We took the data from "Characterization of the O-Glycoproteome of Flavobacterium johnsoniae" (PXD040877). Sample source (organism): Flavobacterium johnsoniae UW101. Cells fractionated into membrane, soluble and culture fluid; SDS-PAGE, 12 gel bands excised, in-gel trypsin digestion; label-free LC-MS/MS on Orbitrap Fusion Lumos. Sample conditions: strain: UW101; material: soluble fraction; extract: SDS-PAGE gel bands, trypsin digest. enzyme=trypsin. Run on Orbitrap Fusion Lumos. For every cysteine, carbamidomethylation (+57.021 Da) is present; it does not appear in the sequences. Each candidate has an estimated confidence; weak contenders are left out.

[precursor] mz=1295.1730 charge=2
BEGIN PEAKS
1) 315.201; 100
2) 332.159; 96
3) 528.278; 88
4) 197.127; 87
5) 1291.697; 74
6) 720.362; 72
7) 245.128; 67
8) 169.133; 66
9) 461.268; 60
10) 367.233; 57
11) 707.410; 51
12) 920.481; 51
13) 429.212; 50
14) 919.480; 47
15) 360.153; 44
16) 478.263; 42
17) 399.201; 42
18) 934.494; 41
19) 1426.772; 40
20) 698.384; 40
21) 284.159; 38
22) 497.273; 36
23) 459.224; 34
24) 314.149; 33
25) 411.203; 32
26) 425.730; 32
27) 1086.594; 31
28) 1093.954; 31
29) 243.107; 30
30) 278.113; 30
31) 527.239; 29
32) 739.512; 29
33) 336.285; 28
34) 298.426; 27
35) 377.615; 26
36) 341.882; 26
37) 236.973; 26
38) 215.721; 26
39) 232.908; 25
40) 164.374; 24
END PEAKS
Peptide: [+26.0157]-FASPVLGLTQEEPLFTINQYPAK
Probability: 40%
Marked peaks: PV-CO internal 169.13, PV internal 197.13, NQ internal 243.11, b2 245.13, SPV internal 284.16, b3-H2O 314.15, y3 315.20, b3 332.16, PVLG internal 367.23, b4-H2O 411.20, b4 429.21, y4 478.26, b5 528.28, b7 698.38, y6 720.36, y8 934.49, y11 1291.70